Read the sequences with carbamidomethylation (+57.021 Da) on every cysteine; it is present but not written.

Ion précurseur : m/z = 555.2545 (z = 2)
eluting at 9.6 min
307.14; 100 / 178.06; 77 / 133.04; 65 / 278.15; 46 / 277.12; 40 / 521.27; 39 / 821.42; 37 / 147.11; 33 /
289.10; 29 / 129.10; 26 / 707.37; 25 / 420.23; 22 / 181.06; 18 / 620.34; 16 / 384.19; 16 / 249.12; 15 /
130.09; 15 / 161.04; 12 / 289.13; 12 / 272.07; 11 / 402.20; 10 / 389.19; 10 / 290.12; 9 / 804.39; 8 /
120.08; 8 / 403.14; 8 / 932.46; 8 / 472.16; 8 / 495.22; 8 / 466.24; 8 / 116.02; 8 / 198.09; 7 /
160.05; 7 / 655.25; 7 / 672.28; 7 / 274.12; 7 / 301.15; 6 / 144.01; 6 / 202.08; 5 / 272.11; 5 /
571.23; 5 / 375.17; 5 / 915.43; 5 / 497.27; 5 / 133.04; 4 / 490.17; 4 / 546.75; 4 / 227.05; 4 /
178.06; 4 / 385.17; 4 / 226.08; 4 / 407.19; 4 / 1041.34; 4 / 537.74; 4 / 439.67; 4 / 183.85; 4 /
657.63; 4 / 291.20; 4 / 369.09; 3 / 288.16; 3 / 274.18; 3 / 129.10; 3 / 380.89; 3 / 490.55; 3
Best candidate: CQNSVTICK [fairly confident, 90%]
Chemical formula: C43H76N14O16S2; Theoretical neutral mass: 1108.5005 Da; Mass error: -5.5 ppm; Intensity explained: 60%; Bond coverage: 7 of 8; Protein: Thrombospondin-1 (THBS1, P07996); Organism: Homo sapiens; Observed mass: 1108.494 Da; Residues whose order the peaks leave open: C1-Q2
Interpreted peaks: 147.11 is y1+ | 307.14 is y2+ | 420.23 is y3+ | 521.27 is y4+ | 620.34 is y5+ | 707.37 is y6+ | 821.42 is y7+ | 289.10 is b2+ | 403.14 is b3+ | 490.17 is b4+ | 129.10 is y1-H2O+ | 130.09 is y1-NH3+ | 289.13 is y2-H2O+ | 290.12 is y2-NH3+ | 804.39 is y7-NH3+ | 932.46 is y8-NH3+ | 466.24 is y8-H2O++ | 272.07 is b2-NH3+ | 472.16 is b4-H2O+ | 571.23 is b5-H2O+ | 672.28 is b6-H2O+ | 133.04 is a1+ | 546.75 is p-NH3++ | 202.08 is internal NS | 274.12 is internal IC | 288.16 is internal SVT | 301.15 is internal NSV | 375.17 is internal TIC | 402.20 is internal NSVT

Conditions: Peptides were produced with trypsin as the protease. Spectra from Q Exactive.